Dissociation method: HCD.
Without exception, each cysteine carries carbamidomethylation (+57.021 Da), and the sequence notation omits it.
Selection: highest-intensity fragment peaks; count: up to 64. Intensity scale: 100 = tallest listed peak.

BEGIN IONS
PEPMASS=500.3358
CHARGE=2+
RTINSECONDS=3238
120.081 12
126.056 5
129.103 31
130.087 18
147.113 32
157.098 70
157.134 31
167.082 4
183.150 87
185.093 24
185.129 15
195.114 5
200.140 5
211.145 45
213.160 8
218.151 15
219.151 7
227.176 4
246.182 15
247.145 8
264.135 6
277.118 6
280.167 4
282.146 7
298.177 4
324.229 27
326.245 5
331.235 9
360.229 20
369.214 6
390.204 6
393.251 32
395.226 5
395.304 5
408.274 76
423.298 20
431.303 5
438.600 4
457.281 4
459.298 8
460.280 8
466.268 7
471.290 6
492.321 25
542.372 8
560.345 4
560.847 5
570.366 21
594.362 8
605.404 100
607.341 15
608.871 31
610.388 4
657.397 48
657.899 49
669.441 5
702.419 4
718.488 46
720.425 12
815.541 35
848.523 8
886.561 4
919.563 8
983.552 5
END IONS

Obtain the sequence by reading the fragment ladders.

The precursor, m/z 500.3358 with charge state 2+, has neutral mass 998.657 Da.

y series, C-terminal end first, starting from the mass of water plus a proton (19.018):
y1 147.113: +128.095 = K
y2 246.182: +99.069 = V
y3 393.251: +147.069 = F
y4 492.321: +99.070 = V
y5 605.404: +113.083 = L/I
y6 718.488: +113.084 = L/I
y7 815.541: +97.053 = P
Last y ion to whole peptide (MH+): 184.12 = a mass that would fit A + L/I

Sequence with mass gaps: [184.12]PLLVFVK. Mass does not tell L from I, so L stands for either.

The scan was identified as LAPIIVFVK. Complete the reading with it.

LA weighs 184.121, for the gap of 184.12.
Peptide mass: 998.653 Da (calculated).

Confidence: high
Peak annotations: 120.081 imm F, 129.103 y1-H2O, 130.087 y1-NH3, 147.113 y1, 157.134 a2, 185.129 b2, 246.182 y2, 324.229 int PII, 326.245 int IIV, 360.229 int IVF, 393.251 y3, 408.274 y7^2+, 423.298 int PIIV, 459.298 int IVFV, 492.321 y4, 570.366 int PIIVF, 605.404 y5, 718.488 y6, 815.541 y7